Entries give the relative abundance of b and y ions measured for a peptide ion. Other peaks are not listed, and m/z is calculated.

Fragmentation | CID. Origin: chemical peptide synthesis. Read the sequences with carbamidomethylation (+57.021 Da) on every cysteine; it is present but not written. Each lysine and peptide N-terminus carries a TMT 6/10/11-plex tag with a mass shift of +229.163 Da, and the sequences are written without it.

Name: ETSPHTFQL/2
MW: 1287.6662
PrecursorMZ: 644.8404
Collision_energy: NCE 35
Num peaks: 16
260.160 4 y2
359.213 3 b1
391.206 9 b5²⁺
407.229 3 y3
441.730 25 b6²⁺
460.260 2 b2
465.738 5 y8²⁺
508.277 3 y4
515.264 18 b7²⁺
547.292 9 b3
579.293 100 b8²⁺
742.388 5 y6
781.404 19 b5
882.452 13 b6
930.468 1 y8
1029.520 9 b7

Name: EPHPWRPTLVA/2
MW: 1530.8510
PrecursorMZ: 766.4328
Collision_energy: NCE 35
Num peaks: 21
359.213 70 b1
456.266 3 b2
500.308 4 y5
516.782 16 b6²⁺
538.804 2 y9²⁺
565.309 10 b7²⁺
587.330 6 y10²⁺
593.324 38 b3
615.833 3 b8²⁺
656.409 6 y6
672.375 32 b9²⁺
690.377 3 b4
721.909 63 b10²⁺
842.488 4 y7
876.457 5 b5
939.541 63 y8
1032.558 6 b6
1076.600 5 y9
1129.610 2 b7
1173.653 100 y10
1343.742 1 b9

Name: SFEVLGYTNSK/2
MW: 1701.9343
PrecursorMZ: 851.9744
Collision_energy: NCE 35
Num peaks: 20
317.202 7 b1
376.276 8 y1
463.308 12 y2
464.271 13 b2
577.351 16 y3
593.313 83 b3
678.398 38 y4
692.382 71 b4
805.466 64 b5
841.462 13 y5
862.487 24 b6
898.483 100 y6
1011.567 70 y7
1025.551 21 b7
1110.636 39 y8
1126.598 9 b8
1239.678 12 y9
1240.641 9 b9
1327.673 6 b10
1386.747 12 y10

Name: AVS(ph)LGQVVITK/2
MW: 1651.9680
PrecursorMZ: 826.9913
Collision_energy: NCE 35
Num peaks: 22
301.207 31 b1
376.276 43 y1
400.276 47 b2
458.805 4 y6²⁺
477.323 85 y2
487.316 2 y7²⁺
567.274 4 b3
590.407 89 y3
680.358 4 b4
689.476 88 y4
737.380 15 b5
788.544 74 y5
865.438 31 b6
916.603 27 y6
964.507 49 b7
973.624 100 y7
1063.575 46 b8
1086.708 100 y8
1176.659 42 b9
1253.707 29 y9
1277.707 1 b10
1352.775 8 y10